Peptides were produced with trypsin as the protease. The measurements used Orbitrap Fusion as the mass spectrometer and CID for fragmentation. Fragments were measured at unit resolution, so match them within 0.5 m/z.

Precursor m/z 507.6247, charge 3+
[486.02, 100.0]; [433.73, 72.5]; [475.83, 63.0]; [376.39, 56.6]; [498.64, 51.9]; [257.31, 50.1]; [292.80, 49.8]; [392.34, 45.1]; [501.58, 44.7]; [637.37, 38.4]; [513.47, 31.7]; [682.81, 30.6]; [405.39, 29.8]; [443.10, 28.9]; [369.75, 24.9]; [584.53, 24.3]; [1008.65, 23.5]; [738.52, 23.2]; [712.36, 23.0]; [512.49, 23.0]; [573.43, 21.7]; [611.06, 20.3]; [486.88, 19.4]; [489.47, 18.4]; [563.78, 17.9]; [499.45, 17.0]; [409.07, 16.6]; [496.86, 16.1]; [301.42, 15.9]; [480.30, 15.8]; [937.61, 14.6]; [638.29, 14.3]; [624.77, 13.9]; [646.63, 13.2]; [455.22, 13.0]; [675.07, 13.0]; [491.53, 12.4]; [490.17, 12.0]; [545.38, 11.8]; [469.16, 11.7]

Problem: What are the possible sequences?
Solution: (tmt)-APGGPEAGAAHK(tmt)
P(correct): 0.99

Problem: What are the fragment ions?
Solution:
433.73,b8^2
376.39,y1
292.80,y3^2
392.34,y6^2
513.47,y2
405.39,b7^2
584.53,y3
1008.65,b10
738.52,b6
512.49,b4
573.43,b11^2
611.06,y11^2
301.42,b1
937.61,b9

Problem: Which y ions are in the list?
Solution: y1, y2, y3, y6 and y11.

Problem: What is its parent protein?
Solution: RIKEN cDNA 2200002D01 gene (2200002D01Rik, Q9D809), residues 32 to 43 (shared; other genes: 1).